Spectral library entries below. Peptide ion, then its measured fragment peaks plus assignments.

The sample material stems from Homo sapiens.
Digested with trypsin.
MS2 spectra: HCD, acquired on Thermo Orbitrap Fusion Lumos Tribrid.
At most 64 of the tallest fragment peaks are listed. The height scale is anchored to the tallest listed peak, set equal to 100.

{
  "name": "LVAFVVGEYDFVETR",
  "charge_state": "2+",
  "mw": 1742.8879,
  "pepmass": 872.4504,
  "peak_list": [
  {"mz": 103.53, "intensity": 10},
  {"mz": 106.53, "intensity": 11},
  {"mz": 110.07, "intensity": 12},
  {"mz": 110.89, "intensity": 12},
  {"mz": 115.03, "intensity": 10},
  {"mz": 116.04, "intensity": 10},
  {"mz": 120.08, "intensity": 38, "annotation": "immonium F"},
  {"mz": 123.63, "intensity": 13},
  {"mz": 128.19, "intensity": 12},
  {"mz": 128.54, "intensity": 11},
  {"mz": 136.08, "intensity": 18, "annotation": "immonium Y"},
  {"mz": 153.82, "intensity": 15},
  {"mz": 155.88, "intensity": 16},
  {"mz": 175.12, "intensity": 23, "annotation": "y1"},
  {"mz": 175.69, "intensity": 16},
  {"mz": 178.27, "intensity": 41},
  {"mz": 178.29, "intensity": 100},
  {"mz": 185.16, "intensity": 63, "annotation": "a2"},
  {"mz": 191.12, "intensity": 20, "annotation": "int AF-CO"},
  {"mz": 201.42, "intensity": 18},
  {"mz": 213.16, "intensity": 74, "annotation": "b2"},
  {"mz": 219.11, "intensity": 25, "annotation": "int AF"},
  {"mz": 230.23, "intensity": 17},
  {"mz": 251.98, "intensity": 21},
  {"mz": 284.20, "intensity": 76, "annotation": "b3"},
  {"mz": 318.18, "intensity": 37, "annotation": "int VAF"},
  {"mz": 403.27, "intensity": 18, "annotation": "a4"},
  {"mz": 431.27, "intensity": 30, "annotation": "b4"},
  {"mz": 437.37, "intensity": 21},
  {"mz": 651.34, "intensity": 58, "annotation": "y5"},
  {"mz": 929.45, "intensity": 23, "annotation": "y7"},
  {"mz": 1115.50, "intensity": 75, "annotation": "y9"},
  {"mz": 1214.57, "intensity": 85, "annotation": "y10"}
]
}
Assignment confidence: almost certain

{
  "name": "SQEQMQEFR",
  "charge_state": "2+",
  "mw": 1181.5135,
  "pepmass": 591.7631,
  "peak_list": [
  {"mz": 98.82, "intensity": 9},
  {"mz": 100.11, "intensity": 7},
  {"mz": 101.07, "intensity": 26, "annotation": "immonium Q"},
  {"mz": 102.05, "intensity": 22, "annotation": "immonium E"},
  {"mz": 104.05, "intensity": 11, "annotation": "immonium M"},
  {"mz": 105.06, "intensity": 6},
  {"mz": 105.07, "intensity": 77},
  {"mz": 110.07, "intensity": 17},
  {"mz": 115.47, "intensity": 8},
  {"mz": 116.07, "intensity": 9},
  {"mz": 120.08, "intensity": 45, "annotation": "immonium F"},
  {"mz": 127.05, "intensity": 9},
  {"mz": 127.09, "intensity": 13},
  {"mz": 128.01, "intensity": 8},
  {"mz": 129.07, "intensity": 11},
  {"mz": 129.10, "intensity": 33},
  {"mz": 130.09, "intensity": 12},
  {"mz": 133.04, "intensity": 11},
  {"mz": 136.08, "intensity": 32},
  {"mz": 147.11, "intensity": 22},
  {"mz": 155.08, "intensity": 11},
  {"mz": 158.09, "intensity": 16, "annotation": "y1-NH3"},
  {"mz": 159.11, "intensity": 33},
  {"mz": 175.09, "intensity": 35},
  {"mz": 175.12, "intensity": 42, "annotation": "y1"},
  {"mz": 178.28, "intensity": 40},
  {"mz": 181.06, "intensity": 55},
  {"mz": 198.09, "intensity": 14, "annotation": "b2-H2O"},
  {"mz": 199.07, "intensity": 22, "annotation": "b2-NH3"},
  {"mz": 201.09, "intensity": 17},
  {"mz": 203.08, "intensity": 30},
  {"mz": 211.20, "intensity": 11},
  {"mz": 216.10, "intensity": 100, "annotation": "b2"},
  {"mz": 240.10, "intensity": 15, "annotation": "int QE-H2O"},
  {"mz": 241.08, "intensity": 13},
  {"mz": 249.16, "intensity": 23},
  {"mz": 258.11, "intensity": 35, "annotation": "int QE"},
  {"mz": 260.11, "intensity": 17, "annotation": "int QM"},
  {"mz": 261.16, "intensity": 12},
  {"mz": 322.19, "intensity": 72, "annotation": "y2"},
  {"mz": 332.13, "intensity": 35},
  {"mz": 381.22, "intensity": 14},
  {"mz": 389.15, "intensity": 17, "annotation": "int EQM"},
  {"mz": 403.16, "intensity": 25},
  {"mz": 451.23, "intensity": 32, "annotation": "y3"},
  {"mz": 562.26, "intensity": 23, "annotation": "y4-NH3"},
  {"mz": 579.29, "intensity": 61, "annotation": "y4"},
  {"mz": 710.33, "intensity": 77, "annotation": "y5"},
  {"mz": 799.69, "intensity": 13},
  {"mz": 838.39, "intensity": 48, "annotation": "y6"},
  {"mz": 967.42, "intensity": 74, "annotation": "y7"},
  {"mz": 1022.52, "intensity": 13},
  {"mz": 1030.50, "intensity": 13},
  {"mz": 1078.46, "intensity": 13, "annotation": "y8-NH3"}
]
}
Assignment confidence: almost certain